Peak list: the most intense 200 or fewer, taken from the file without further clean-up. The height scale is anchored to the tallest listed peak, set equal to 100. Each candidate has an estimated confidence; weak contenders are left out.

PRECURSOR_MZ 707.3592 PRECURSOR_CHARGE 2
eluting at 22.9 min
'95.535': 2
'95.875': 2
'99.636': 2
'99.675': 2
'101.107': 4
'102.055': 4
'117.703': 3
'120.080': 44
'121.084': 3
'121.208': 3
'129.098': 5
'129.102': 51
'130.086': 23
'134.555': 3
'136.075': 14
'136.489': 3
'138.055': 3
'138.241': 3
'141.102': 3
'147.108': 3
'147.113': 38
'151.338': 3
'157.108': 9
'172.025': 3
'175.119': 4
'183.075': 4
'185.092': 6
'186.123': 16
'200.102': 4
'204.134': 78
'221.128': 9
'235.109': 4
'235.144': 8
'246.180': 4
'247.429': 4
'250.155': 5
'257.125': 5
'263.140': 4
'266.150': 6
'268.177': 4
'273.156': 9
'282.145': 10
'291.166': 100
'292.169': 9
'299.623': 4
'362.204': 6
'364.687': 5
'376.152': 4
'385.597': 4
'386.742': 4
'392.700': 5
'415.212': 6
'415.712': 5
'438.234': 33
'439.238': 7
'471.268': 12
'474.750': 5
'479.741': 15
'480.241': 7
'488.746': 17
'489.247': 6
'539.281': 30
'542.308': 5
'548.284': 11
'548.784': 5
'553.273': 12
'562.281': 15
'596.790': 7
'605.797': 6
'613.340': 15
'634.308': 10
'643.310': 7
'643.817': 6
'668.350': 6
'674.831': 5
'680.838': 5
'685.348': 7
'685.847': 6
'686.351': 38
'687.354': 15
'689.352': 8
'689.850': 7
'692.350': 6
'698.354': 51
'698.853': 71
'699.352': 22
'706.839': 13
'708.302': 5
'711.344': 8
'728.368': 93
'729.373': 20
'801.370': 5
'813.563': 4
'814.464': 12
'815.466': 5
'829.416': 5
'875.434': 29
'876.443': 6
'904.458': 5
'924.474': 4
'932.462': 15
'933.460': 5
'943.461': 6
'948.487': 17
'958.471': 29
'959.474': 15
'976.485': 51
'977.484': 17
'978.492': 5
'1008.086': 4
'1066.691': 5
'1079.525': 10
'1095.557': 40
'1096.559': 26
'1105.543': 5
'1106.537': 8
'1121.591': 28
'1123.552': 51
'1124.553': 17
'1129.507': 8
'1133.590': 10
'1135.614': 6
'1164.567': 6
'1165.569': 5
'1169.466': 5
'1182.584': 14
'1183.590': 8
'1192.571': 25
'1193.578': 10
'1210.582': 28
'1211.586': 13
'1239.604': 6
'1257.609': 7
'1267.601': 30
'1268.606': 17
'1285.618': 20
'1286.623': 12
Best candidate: RKGEAADFTFSGK - 99%
Calculated monoisotopic mass: 1412.7048 Da
Explained intensity: 76%
Cleavages seen: 11 of 12
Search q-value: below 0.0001
Source protein: TerD domain-containing protein (CUB97_09260, A0A2M8MB32)
Residues: 14-26
Labelled peaks: imm. K at 101.107, imm. E at 102.055, imm. F at 120.080, imm. F 13C at 121.084, y1-H2O at 129.102, y1-NH3 at 130.086, y1 at 147.113, y2-H2O at 186.123, y2 at 204.134, int. FS at 235.109, b2-NH3 at 268.177, y3-H2O at 273.156, y3 at 291.166, y3 13C at 292.169, b7²⁺ at 364.687, y4 at 438.234, y4 13C at 439.238, b4 at 471.268, b9-H2O²⁺ at 479.741, b9-H2O²⁺ 13C at 480.241, b9²⁺ at 488.746, b9²⁺ 13C at 489.247, y5 at 539.281, b5 at 542.308, b10-H2O²⁺ at 553.273, b10²⁺ at 562.281, b11-H2O²⁺ at 596.790, b11²⁺ at 605.797, b6 at 613.340, b12²⁺ at 634.308, y6 at 686.351, y6 13C at 687.354, prec-H2O²⁺ at 698.354, prec-NH3²⁺ at 698.853, prec-NH3²⁺ 13C at 699.352, b7-NH3 at 711.344, b7 at 728.368, b7 13C at 729.373, y7 at 801.370, b8 at 875.434, b8 13C at 876.443, y9 at 943.461, a9 at 948.487, b9-H2O at 958.471, b9-H2O 13C at 959.474, b9 at 976.485, b9 13C at 977.484, b9 13C2 at 978.492, a10 at 1095.557, a10 13C at 1096.559, b10-H2O at 1105.543, b10-NH3 at 1106.537, b10 at 1123.552, b10 13C at 1124.553, y11 at 1129.507, a11 at 1182.584, a11 13C at 1183.590, b11-H2O at 1192.571, b11-H2O 13C at 1193.578, b11 at 1210.582, b11 13C at 1211.586, y12-H2O at 1239.604, y12 at 1257.609, b12 at 1267.601, b12 13C at 1268.606

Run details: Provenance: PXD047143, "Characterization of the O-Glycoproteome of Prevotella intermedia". The sample was prepared from Prevotella intermedia ATCC 25611 = DSM 20706. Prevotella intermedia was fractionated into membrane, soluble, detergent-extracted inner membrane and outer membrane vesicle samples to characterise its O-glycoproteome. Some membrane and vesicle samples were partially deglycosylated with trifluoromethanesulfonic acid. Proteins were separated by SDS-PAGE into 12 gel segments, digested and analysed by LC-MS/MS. The sample: strain: ATCC 25611. Peptides were produced with trypsin as the protease. Source instrument: Orbitrap Fusion Lumos.